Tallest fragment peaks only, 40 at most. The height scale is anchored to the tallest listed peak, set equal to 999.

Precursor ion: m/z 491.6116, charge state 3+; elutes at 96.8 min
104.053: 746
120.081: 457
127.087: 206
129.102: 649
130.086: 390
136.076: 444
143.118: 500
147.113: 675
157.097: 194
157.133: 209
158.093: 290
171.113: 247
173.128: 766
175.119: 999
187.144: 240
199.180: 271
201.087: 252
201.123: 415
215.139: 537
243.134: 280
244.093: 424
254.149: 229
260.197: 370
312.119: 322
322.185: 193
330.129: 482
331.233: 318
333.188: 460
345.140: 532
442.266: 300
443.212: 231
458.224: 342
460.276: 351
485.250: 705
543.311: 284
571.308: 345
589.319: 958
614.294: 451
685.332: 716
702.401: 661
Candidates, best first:
#1 LTQDISLIEEALK: 0.99
Theoretical neutral mass: 1471.8134 Da; Precursor error: -0.3 ppm; Matched intensity: 46%; Bond coverage: 9 of 12; Precursor neutral mass: 1471.813 Da
Fragment annotation:
104.053: 746 = n/a
120.081: 457 = n/a
127.087: 206 = n/a
129.102: 649 = y1-H2O
130.086: 390 = y1-NH3
136.076: 444 = n/a
143.118: 500 = n/a
147.113: 675 = y1
157.097: 194 = n/a
157.133: 209 = n/a
158.093: 290 = n/a
171.113: 247 = n/a
173.128: 766 = n/a
175.119: 999 = n/a
187.144: 240 = a2
199.180: 271 = n/a
201.087: 252 = n/a
201.123: 415 = n/a
215.139: 537 = b2
243.134: 280 = n/a
244.093: 424 = n/a
254.149: 229 = n/a
260.197: 370 = y2
312.119: 322 = int(EEA-H2O)
322.185: 193 = n/a
330.129: 482 = int(EEA)
331.233: 318 = y3
333.188: 460 = n/a
345.140: 532 = int(TQD)
442.266: 300 = y4-H2O
443.212: 231 = int(IEEA)
458.224: 342 = b4
460.276: 351 = y4
485.250: 705 = n/a
543.311: 284 = a5
571.308: 345 = b5
589.319: 958 = y5
614.294: 451 = n/a
685.332: 716 = n/a
702.401: 661 = y6

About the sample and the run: Species: Priestia megaterium NBRC 15308 = ATCC 14581. The study examines the expression of two isoleucyl-tRNA synthetase genes (ileS1, constitutive; ileS2, stress-induced and conferring mupirocin resistance) in Priestia megaterium. Cells were grown under control conditions and with mupirocin, and their proteomes were analysed. Conditions of this sample: strain: NBRC 15308 (ATCC 14581). The sample was digested using trypsin. Tandem mass spectra were obtained on Q Exactive.